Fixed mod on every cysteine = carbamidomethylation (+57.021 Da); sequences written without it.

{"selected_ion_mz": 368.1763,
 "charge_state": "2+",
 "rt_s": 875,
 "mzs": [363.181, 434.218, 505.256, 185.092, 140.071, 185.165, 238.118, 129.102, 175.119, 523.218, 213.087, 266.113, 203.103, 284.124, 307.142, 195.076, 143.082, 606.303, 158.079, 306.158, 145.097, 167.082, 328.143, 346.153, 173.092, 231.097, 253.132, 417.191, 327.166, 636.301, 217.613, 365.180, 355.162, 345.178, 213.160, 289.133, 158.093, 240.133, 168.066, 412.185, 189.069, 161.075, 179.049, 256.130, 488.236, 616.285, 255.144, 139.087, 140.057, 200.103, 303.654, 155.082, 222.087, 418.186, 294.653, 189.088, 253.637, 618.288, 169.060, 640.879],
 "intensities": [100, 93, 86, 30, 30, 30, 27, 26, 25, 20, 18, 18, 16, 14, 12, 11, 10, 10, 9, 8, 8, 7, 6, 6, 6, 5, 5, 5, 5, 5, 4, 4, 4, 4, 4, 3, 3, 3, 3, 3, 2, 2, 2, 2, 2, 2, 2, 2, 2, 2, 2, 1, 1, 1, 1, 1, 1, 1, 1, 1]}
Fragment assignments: 363.181: y3 | 434.218: y4 | 505.256: y5 | 175.119: y1 | 213.087: b2-18 | 203.103: a2 | 284.124: b3-18 | 143.082: internal AA | 606.303: y6 | 306.158: y2 | 145.097: internal TA-28 | 346.153: y3-17 | 173.092: internal TA | 231.097: b2 | 253.132: y5(2+) | 417.191: y4-17 | 217.613: y4(2+) | 355.162: b4-18 | 289.133: y2-17 | 158.093: y1-17 | 412.185: b5-18 | 189.069: internal GM | 161.075: internal GM-28 | 200.103: internal AAG | 303.654: y6(2+) | 155.082: internal TA-18 | 294.653: y6-18(2+)
Matches:
1. ETAAGMR - 99%
Calculated mass: 734.3381 Da | Matched intensity: 62% | Protein: Serpin peptidase inhibitor, clade G (C1 inhibitor), member 1 (serping1, A0A8C4IUI1) | Residues: 142-148 | Order not shown by the fragments: none

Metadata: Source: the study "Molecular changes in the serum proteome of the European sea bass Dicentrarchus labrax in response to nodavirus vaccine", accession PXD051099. Sample origin: Dicentrarchus labrax. Experimental condition: material: blood serum. The protein sample was treated with trypsin for digestion. Acquisition instrument: Orbitrap Exploris 480.